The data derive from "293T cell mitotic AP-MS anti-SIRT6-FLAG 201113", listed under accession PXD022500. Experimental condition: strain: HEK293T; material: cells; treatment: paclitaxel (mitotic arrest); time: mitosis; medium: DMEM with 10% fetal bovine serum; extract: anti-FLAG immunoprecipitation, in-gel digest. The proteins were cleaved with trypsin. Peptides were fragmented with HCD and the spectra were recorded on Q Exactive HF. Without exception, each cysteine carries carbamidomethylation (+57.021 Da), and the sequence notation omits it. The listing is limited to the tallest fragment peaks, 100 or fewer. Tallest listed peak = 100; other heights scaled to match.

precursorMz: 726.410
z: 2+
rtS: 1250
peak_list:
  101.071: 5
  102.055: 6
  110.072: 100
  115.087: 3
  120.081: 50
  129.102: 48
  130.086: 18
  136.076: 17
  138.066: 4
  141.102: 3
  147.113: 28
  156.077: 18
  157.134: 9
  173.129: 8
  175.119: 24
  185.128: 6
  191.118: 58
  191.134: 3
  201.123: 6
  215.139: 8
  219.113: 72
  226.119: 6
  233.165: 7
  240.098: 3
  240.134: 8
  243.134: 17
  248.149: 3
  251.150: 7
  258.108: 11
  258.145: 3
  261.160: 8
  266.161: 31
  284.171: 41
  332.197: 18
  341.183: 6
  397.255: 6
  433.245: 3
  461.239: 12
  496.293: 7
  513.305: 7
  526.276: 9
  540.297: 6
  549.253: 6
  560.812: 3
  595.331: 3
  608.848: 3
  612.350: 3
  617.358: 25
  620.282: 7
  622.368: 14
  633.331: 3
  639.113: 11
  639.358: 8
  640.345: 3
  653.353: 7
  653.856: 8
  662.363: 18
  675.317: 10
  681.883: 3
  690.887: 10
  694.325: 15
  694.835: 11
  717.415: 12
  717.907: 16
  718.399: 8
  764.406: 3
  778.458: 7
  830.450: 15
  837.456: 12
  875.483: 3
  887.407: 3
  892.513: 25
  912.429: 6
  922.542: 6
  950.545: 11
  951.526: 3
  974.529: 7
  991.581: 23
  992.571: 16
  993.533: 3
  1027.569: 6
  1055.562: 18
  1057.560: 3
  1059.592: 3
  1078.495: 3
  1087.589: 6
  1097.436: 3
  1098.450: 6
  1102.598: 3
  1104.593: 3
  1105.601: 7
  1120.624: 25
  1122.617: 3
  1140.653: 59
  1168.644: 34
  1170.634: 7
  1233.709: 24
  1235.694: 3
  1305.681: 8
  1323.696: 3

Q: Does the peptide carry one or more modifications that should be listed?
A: No modification to report.

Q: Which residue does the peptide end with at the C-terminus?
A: Lysine, i.e. K.

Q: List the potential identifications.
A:
* AFLEVNRPQIHK	0.99

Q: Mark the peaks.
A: 101.071 immonium Q | 102.055 immonium E | 110.072 immonium H | 120.081 immonium F | 129.102 y1-H2O | 130.086 y1-NH3 | 147.113 y1 | 191.118 a2 | 215.139 internal LE-CO | 219.113 b2 | 226.119 internal PQ | 233.165 internal FL-CO | 243.134 internal LE | 251.150 internal IH | 261.160 internal FL | 266.161 y2-H2O | 284.171 y2 | 332.197 b3 | 397.255 y3 | 433.245 a4 | 461.239 b4 | 496.293 y8++ | 560.812 y9++ | 608.848 y10-NH3++ | 617.358 y10++ | 622.368 y5 | 653.353 b11++ | 653.856 b11++ iso1 | 681.883 y11-H2O++ | 690.887 y11++ | 778.458 y6 | 830.450 b7 | 875.483 y7-NH3 | 892.513 y7 | 991.581 y8 | 1027.569 a9 | 1055.562 b9 | 1102.598 y9-H2O | 1120.624 y9 | 1140.653 a10 | 1168.644 b10 | 1233.709 y10

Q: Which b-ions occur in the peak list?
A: b2, b3, b4, b7, b9, b10 and b11.

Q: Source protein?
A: Holliday junction recognition protein (HJURP, Q8NCD3), residues 358 to 369.

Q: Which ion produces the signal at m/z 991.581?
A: Peak m/z 991.581 -> y8: the last 8 residues (VNRPQIHK), charge 1+.